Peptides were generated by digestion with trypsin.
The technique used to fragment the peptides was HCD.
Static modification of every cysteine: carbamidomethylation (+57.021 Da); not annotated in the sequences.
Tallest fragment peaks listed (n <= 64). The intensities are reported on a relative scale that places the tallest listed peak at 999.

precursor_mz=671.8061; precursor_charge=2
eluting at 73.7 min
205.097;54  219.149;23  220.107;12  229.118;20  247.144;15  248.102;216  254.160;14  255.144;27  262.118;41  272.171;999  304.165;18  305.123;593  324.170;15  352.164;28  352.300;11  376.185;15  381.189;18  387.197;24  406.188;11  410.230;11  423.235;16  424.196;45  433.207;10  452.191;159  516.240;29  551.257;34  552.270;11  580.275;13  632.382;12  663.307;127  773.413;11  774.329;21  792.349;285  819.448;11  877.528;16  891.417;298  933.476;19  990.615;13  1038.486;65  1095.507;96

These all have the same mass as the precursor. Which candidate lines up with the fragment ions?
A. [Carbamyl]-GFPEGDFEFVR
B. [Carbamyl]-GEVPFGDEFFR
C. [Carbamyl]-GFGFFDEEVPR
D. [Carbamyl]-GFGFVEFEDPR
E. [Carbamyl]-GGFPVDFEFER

Answer: D, [Carbamyl]-GFGFVEFEDPR.

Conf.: firm
Fragment ions:
272.171	y2
387.197	y3
516.240	y4
663.307	y5
792.349	y6
891.417	y7
1038.486	y8
1095.507	y9
248.102	b2
305.123	b3
452.191	b4
551.257	b5
254.160	y2-H2O
255.144	y2-NH3
220.107	a2
424.196	a4
205.097	internal-FG
219.149	internal-FV-CO
229.118	internal-VE
247.144	internal-FV
304.165	internal-GFV
352.164	internal-FGF
376.185	internal-FVE
433.207	internal-GFVE